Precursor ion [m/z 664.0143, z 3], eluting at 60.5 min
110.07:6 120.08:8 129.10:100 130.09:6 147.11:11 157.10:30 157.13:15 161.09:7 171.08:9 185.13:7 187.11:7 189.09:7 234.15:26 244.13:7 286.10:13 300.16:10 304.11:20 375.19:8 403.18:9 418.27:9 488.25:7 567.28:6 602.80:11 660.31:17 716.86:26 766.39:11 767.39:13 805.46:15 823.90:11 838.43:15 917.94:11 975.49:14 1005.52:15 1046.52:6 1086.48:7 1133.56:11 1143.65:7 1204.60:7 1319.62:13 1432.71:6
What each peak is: {"H immonium": 110.07, "F immonium": 120.08, "y1-H2O": 129.10, "y1-NH3": 130.09, "y1": 147.11, "a2": 157.13, "b2": 185.13, "b3": 300.16, "y7": 805.46, "y10": 1143.65}
Shortlist:
  ALDAFAEEPLQPDHPLVK	90%
Modified residues: none | Formula: C91H140N22O28 | Theoretical neutral mass: 1989.0207 Da | Intensity explained: 34% | Bond coverage: 5 of 17 | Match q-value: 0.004 | Precursor neutral mass: 1989.021 Da | Residues whose order the peaks leave open: A1-L2, A4-E8, P9-Q11, P12-V17

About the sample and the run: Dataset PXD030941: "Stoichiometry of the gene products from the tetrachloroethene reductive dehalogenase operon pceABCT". Sample organism: Dehalobacter restrictus. Peptides were produced with trypsin as the protease. MS/MS on Orbitrap Exploris 480, fragmentation by HCD.